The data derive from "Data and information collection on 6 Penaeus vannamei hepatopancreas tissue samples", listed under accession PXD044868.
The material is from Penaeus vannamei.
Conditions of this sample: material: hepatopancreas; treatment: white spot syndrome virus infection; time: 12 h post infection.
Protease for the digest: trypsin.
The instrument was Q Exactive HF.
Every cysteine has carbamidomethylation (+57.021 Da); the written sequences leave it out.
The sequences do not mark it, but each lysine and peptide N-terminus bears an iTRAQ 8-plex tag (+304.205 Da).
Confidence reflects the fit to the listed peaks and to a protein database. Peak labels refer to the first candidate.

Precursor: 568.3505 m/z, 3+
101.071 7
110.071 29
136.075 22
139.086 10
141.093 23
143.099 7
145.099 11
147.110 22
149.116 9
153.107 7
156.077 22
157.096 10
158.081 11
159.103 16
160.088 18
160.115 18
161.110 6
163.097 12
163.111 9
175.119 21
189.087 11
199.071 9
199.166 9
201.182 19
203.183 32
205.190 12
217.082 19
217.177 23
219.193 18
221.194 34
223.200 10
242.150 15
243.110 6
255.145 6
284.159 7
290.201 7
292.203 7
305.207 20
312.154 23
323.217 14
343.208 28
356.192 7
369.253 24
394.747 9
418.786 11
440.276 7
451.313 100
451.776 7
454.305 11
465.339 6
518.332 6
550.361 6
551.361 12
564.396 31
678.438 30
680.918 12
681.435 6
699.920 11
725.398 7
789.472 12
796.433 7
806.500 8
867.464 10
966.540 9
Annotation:
- 175.12: y1
- 255.15: y2-NH3
- 343.21: y3
- 369.25: b1^2+
- 418.79: b2^2+
- 454.31: b3^2+
- 518.33: b5^2+
- 680.92: b8^2+
- 725.40: y7
- 796.43: y8
- 867.46: y9
- 966.54: y10
Plausible peptides:
#1 KVAAGPLDAPR (firm, 99%)
Mods: only the fixed ones; Elemental formula: C62[13C]14H131N21[15N]2O20; Precursor mass error: -3.2 ppm; Explained intensity: 16%; Bonds covered: 7 of 10; Source protein: Autophagy-related protein 27 (C7M84_007759, A0A3R7M703); Taxon: Penaeus vannamei; Stretches of unproven order: P6-D8, A9-P10